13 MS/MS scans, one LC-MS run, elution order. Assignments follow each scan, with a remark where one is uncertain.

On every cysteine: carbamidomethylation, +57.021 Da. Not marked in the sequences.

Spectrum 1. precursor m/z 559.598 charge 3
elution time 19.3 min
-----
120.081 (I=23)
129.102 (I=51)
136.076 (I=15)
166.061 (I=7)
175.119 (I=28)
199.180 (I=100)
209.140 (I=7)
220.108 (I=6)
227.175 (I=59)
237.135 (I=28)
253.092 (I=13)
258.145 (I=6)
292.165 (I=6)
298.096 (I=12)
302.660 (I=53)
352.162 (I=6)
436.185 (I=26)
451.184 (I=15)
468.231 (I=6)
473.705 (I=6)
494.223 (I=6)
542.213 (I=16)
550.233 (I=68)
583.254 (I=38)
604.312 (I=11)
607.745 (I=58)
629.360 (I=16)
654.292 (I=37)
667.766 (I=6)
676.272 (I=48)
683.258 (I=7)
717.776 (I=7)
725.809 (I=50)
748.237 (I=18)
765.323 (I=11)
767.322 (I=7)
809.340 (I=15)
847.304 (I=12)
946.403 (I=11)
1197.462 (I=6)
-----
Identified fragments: 175.119 = y1, 604.312 = y5, 302.660 = y5²⁺, 550.233 = y9²⁺, 607.745 = y10²⁺, 676.272 = y11²⁺, 451.184 = y11³⁺, 725.809 = y12²⁺, 227.175 = b2, 1197.462 = y10-NH3, 667.766 = y11-NH3²⁺, 199.180 = a2, 209.140 = int VH-CO, 237.135 = int VH, 253.092 = int HN[+0.9840], 352.162 = int VHN[+0.9840], 136.076 = imm(Y)
Peptide candidates:
#1 LIVHN[+0.9840]GYCDGRSER | 0.90
Mods: deamidation on N5
Calculated mass: 1675.7737 Da
Intensity explained: 62%
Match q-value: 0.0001

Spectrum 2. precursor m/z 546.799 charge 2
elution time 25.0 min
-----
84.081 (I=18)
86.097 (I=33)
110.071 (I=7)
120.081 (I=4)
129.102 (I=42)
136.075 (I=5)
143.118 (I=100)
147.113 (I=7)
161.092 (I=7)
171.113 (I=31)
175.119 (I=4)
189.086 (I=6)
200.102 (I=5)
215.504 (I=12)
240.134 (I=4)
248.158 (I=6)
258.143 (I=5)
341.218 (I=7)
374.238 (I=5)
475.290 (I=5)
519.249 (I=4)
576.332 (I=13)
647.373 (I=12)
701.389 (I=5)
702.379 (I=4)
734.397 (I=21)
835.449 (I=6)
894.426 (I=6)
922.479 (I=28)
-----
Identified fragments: 147.113 = y1, 374.238 = y3, 475.290 = y4, 576.332 = y5, 647.373 = y6, 734.397 = y7, 835.449 = y8, 922.479 = y9, 171.113 = b2, 258.143 = b3, 129.102 = y1-H2O, 240.134 = b3-H2O, 143.118 = a2, 161.092 = int ST-CO, 189.086 = int ST, 84.081 = imm(K-NH3), 86.097 = imm(L/I)
Peptide candidates:
#1 GISTSATTNLK | 0.99
Mods: none
Calculated mass: 1091.5823 Da
Intensity explained: 83%
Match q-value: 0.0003

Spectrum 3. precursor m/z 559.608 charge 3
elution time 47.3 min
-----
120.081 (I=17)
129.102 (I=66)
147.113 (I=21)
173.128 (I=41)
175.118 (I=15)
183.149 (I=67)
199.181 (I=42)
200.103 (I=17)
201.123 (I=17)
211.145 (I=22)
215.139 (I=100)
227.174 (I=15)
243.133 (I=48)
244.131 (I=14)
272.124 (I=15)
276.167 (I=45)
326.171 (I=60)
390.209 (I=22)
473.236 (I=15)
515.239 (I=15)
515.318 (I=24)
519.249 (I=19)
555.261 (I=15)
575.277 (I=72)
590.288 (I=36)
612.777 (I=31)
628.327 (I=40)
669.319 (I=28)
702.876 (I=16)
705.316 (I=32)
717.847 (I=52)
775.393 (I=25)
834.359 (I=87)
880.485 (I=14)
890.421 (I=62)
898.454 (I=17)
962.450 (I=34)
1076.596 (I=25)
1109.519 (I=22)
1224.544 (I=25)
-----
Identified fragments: 175.118 = y1, 390.209 = y3, 519.249 = y4, 590.288 = y5, 705.316 = y6, 834.359 = y7, 962.450 = y8, 1109.519 = y9, 555.261 = y9²⁺, 1224.544 = y10, 612.777 = y10²⁺, 669.319 = y11²⁺, 717.847 = y12²⁺, 243.133 = b2, 215.139 = a2, 183.149 = int PL-CO, 211.145 = int PL, 326.171 = int PLD, 473.236 = int PLDF, 120.081 = imm(F)
Peptide candidates:
#1 LQ[+0.9840]PLDFKEN[+0.9840]AEQSR | 0.98
Mods: deamidation on Q2 and deamidation on N9
Calculated mass: 1675.8053 Da
Intensity explained: 55%
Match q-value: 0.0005

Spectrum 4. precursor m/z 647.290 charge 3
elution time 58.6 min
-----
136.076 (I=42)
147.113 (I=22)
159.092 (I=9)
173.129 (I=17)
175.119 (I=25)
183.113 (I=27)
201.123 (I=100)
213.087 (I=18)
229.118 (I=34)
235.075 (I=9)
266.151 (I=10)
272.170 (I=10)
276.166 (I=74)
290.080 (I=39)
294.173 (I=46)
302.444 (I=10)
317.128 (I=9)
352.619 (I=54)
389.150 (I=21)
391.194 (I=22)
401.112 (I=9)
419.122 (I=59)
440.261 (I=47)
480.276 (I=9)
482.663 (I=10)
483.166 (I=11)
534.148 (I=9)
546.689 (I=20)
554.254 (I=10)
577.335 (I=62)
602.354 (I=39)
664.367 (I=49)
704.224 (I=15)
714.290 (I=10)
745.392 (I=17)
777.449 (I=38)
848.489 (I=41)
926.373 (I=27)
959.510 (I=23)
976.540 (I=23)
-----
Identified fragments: 147.113 = y1, 480.276 = y4, 577.335 = y5, 664.367 = y6, 777.449 = y7, 848.489 = y8, 976.540 = y9, 294.173 = b2, 704.224 = b5, 352.619 = b5²⁺, 482.663 = b7²⁺, 546.689 = b8²⁺, 959.510 = y9-NH3, 389.150 = int MEQ, 483.166 = b7²⁺+i
Peptide candidates:
#1 HRLEDMEQALSPSVFK plus an iron(III) ion in place of three protons (+52.911 Da), site not determined | 0.90

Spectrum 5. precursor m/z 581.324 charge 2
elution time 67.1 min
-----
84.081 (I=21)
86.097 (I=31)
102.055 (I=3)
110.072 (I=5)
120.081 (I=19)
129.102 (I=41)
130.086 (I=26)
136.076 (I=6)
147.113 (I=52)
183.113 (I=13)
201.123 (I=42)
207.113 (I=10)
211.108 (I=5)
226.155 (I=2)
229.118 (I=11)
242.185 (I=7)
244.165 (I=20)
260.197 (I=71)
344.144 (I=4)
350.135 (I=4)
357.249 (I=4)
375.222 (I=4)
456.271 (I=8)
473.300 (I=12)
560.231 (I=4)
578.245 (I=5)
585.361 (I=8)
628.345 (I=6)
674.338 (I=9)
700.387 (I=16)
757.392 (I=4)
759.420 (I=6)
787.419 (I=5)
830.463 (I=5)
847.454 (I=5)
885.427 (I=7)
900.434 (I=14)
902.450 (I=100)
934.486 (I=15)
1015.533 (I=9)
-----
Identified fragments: 147.113 = y1, 260.197 = y2, 375.222 = y3, 456.271 = b3, 674.338 = b4, 787.419 = b5, 902.450 = b6, 1015.533 = b7, 129.102 = y1-H2O, 130.086 = y1-NH3, 242.185 = y2-H2O, 885.427 = b6-NH3, 201.123 = int LD-CO, 229.118 = int LD, 84.081 = imm(K-NH3), 86.097 = imm(L/I)
Peptide candidates:
#1 RLWW[+31.9898]LDLK | 0.85
#2 another sequence or form | 0.15
Mods: dioxidation on W4
Calculated mass: 1160.6342 Da
Intensity explained: 69%
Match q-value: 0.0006

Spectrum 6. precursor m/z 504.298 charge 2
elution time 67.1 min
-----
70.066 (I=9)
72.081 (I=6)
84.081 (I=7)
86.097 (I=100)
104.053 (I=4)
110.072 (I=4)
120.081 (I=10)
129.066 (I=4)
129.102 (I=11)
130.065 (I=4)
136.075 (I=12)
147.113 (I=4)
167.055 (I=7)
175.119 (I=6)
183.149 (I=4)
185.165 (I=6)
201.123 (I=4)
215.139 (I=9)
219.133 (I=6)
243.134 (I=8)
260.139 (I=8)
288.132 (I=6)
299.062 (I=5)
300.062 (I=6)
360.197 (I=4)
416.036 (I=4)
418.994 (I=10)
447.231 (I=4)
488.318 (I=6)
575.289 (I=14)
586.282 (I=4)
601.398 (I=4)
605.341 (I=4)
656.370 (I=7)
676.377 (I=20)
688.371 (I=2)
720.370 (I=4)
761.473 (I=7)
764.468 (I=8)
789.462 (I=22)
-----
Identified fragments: 219.133 = y2, 605.341 = b5, 676.377 = b6, 789.462 = b7, 201.123 = y2-H2O, 215.139 = int TI, 86.097 = imm(L/I), 136.075 = imm(Y)
Peptide candidates:
#1 RYTIAALLS | 0.50
#2 another sequence or form | 0.50

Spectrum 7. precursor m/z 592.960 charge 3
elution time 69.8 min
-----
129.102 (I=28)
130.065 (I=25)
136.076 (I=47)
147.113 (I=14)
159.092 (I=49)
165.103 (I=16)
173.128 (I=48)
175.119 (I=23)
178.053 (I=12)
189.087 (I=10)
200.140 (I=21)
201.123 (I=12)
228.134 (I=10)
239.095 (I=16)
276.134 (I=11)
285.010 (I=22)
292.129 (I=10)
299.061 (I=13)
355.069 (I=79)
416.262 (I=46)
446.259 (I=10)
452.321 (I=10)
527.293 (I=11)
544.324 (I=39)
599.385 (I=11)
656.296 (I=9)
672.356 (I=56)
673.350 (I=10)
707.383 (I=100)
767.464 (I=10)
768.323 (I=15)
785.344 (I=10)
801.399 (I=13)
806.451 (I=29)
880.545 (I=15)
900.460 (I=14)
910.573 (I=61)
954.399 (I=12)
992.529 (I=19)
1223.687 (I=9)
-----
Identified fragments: 175.119 = y1, 416.262 = y4, 544.324 = y5, 707.383 = y6, 806.451 = y7, 992.529 = y8, 228.134 = b2, 656.296 = b6, 785.344 = b7, 527.293 = y5-NH3, 768.323 = b7-NH3, 954.399 = b8-NH3, 200.140 = a2, 292.129 = int YQ, 136.076 = imm(Y), 159.092 = imm(W)
Peptide candidates:
#1 NLQN[+0.9840]NAEWVYQGAIR | 0.35
#2 NLQ[+0.9840]NNAEWVYQGAIR | 0.35
#3 NLQNN[+0.9840]AEWVYQGAIR | 0.30
Too few site-determining ions to place the modification firmly.

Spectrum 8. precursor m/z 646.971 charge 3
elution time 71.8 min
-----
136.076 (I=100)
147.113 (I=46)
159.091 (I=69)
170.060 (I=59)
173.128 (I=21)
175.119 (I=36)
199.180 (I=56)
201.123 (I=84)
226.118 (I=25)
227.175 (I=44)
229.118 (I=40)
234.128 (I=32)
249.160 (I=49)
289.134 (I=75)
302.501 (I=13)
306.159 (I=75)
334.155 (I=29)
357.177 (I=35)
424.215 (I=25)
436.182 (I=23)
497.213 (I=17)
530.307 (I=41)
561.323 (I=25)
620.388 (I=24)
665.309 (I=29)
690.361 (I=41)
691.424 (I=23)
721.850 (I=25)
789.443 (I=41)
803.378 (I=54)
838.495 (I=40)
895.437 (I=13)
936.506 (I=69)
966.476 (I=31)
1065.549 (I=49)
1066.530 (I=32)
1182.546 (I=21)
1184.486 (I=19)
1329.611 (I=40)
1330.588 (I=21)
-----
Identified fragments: 147.113 = y1, 424.215 = y3, 1329.611 = y11, 665.309 = y11²⁺, 721.850 = y12²⁺, 803.378 = y13²⁺, 334.155 = b2, 497.213 = b3, 306.159 = a2, 136.076 = imm(Y), 159.091 = imm(W)
Peptide candidates:
#1 WFYIASAFRN[+0.9840]EEYNK | 0.60
#2 WFYIASAFRNEEYN[+0.9840]K | 0.10
#3 another sequence or form | 0.30
Too few site-determining ions to place the modification firmly.

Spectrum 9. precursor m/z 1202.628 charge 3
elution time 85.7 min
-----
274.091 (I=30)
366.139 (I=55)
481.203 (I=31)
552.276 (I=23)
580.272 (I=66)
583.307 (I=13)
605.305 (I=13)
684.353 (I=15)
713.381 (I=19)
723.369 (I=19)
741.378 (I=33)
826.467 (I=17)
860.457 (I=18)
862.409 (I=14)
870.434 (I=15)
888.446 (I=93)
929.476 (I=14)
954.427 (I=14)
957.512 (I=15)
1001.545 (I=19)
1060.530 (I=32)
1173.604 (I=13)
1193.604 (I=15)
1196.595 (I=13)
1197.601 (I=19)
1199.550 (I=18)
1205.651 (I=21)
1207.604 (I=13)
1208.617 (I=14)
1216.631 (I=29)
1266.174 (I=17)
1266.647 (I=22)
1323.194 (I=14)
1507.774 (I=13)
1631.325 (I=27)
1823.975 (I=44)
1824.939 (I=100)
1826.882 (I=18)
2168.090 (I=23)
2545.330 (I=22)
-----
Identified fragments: 1197.601 = y20²⁺, 1216.631 = y10-H2O
Peptide candidates:
#1 LAGYLHTLVQNLVNNGYVRDETVRAAPYDWR at M+2 | 0.45
#2 another sequence or form | 0.55

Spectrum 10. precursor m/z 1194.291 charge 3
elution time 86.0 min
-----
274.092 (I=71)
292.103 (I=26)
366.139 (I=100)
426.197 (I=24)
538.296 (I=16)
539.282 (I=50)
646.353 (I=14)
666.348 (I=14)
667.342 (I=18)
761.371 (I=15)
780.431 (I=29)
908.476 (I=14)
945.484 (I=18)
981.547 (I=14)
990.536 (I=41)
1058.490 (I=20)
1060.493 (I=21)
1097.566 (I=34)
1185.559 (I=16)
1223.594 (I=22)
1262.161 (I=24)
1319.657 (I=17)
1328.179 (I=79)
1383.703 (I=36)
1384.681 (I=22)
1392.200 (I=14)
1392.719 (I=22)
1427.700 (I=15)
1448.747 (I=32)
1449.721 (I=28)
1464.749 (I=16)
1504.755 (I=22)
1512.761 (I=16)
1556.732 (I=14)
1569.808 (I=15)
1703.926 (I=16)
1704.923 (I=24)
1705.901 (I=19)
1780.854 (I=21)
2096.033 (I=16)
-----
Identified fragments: 646.353 = y6, 761.371 = y7, 945.484 = y9, 1223.594 = y11, 1464.749 = y13, 1780.854 = y16, 2096.033 = y19, 1328.179 = y24²⁺, 1392.200 = y25²⁺, 1448.747 = y26²⁺, 1512.761 = y27²⁺, 1319.657 = y24-NH3²⁺, 1383.703 = y25-NH3²⁺, 426.197 = b4-NH3, 538.296 = b5-H2O, 539.282 = b5-NH3, 666.348 = b6-H2O, 667.342 = b6-NH3, 780.431 = b7-NH3, 908.476 = b8-NH3
Peptide candidates:
#1 QTVNLQLQPYSLVTTLNSDLKYN[+0.9840]ALDLTNNGK at M+1 | 0.90
Mods: deamidation on N23
Calculated mass: 3578.8468 Da
Intensity explained: 46%

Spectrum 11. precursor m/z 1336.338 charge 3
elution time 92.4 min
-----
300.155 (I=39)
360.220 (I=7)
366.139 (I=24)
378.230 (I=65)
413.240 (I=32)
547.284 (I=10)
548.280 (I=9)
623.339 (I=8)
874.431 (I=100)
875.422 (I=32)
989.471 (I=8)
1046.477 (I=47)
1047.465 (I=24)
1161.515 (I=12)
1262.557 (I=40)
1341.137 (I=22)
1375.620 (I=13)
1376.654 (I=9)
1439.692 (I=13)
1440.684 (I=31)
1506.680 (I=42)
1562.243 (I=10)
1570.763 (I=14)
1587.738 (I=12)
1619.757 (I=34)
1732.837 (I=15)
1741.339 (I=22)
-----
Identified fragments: 547.284 = y5, 874.431 = y8, 989.471 = y9, 1046.477 = y10, 1161.515 = y11, 1262.557 = y12, 1375.620 = y13, 1506.680 = y14, 1619.757 = y15, 1732.837 = y16, 1570.763 = y29²⁺, 1741.339 = y32²⁺, 300.155 = b3, 413.240 = b4, 1562.243 = y29-NH3²⁺, 623.339 = b6-NH3
Peptide candidates:
#1 GIEILNQVQ[+0.9840]ESLPELSN[+0.9840]HASILIMLTDGDPTEGVTDR | 0.30
#2 GIEILN[+0.9840]QVQESLPELSNHASILIMLTDGDPTEGVTDR at M+1 | 0.20
#3 GIEILNQ[+0.9840]VQ[+0.9840]ESLPELSNHASILIMLTDGDPTEGVTDR | 0.05
#4 GIEILN[+0.9840]Q[+0.9840]VQESLPELSNHASILIMLTDGDPTEGVTDR | 0.05
#5 another sequence or form | 0.40

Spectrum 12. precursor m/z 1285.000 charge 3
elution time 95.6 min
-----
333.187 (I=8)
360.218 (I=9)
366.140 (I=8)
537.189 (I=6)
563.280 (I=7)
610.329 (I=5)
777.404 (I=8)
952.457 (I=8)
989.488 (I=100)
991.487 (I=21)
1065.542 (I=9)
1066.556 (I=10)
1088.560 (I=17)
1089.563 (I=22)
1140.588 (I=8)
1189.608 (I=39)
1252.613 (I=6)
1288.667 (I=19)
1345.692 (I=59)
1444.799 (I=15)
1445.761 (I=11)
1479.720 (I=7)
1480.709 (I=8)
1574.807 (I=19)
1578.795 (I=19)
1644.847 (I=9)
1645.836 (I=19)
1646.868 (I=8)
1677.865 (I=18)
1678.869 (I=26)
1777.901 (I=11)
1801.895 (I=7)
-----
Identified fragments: none made
Peptide candidates: no peptide assigned

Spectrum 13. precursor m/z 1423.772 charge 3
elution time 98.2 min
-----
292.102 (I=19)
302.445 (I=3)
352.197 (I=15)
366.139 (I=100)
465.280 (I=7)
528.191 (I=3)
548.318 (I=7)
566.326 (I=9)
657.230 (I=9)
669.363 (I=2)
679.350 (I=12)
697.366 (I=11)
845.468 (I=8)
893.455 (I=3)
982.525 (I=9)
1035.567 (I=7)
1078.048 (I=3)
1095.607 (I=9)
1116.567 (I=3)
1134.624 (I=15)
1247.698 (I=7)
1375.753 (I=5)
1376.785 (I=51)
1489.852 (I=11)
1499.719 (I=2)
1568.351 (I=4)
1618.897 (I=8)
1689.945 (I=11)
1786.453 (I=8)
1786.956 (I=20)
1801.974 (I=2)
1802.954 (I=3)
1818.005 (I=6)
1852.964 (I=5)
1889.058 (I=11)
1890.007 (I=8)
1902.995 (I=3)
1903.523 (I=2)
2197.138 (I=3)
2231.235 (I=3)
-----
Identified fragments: 845.468 = y7, 982.525 = y8, 1095.607 = y9, 548.318 = y9²⁺, 1376.785 = y12, 1489.852 = y13, 1618.897 = y14, 1689.945 = y15, 1818.005 = y16, 1889.058 = y17, 1568.351 = y28²⁺, 1786.956 = y32²⁺, 1902.995 = y34²⁺, 352.197 = b3, 465.280 = b4, 566.326 = b5, 697.366 = b6, 1035.567 = b9, 1134.624 = b10, 1247.698 = b11, 1375.753 = b12, 1078.048 = b19²⁺, 679.350 = b6-H2O
Peptide candidates:
#1 TIHLTMPQLVLQGSYDLQ[+0.9840]DLLAQAELPAILHTELNLQK | 0.35
#2 TIHLTMPQLVLQGSYDLQDLLAQAELPAILHTELNLQK at M+1 | 0.30
#3 TIHLTMPQLVLQGSYDLQDLLAQ[+0.9840]AELPAILHTELNLQK | 0.05
#4 TIHLTMPQLVLQ[+0.9840]GSYDLQDLLAQAELPAILHTELNLQK | 0.05
#5 another sequence or form | 0.25

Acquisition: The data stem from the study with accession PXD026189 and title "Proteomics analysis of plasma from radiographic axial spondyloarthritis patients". Species: Homo sapiens. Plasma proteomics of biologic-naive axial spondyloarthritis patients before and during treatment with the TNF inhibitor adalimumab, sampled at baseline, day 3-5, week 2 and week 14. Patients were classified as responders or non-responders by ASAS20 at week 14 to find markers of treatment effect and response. Plasma depleted of six abundant proteins (Hu6 affinity cartridge), short SDS-PAGE migration, single band excised, trypsin digestion, label-free LC-MS/MS on Q Exactive HF. The sample: material: depleted plasma; treatment: adalimumab; clinical group: axial spondyloarthritis, responder. Protease used: trypsin. Analysis was carried out on Q Exactive HF.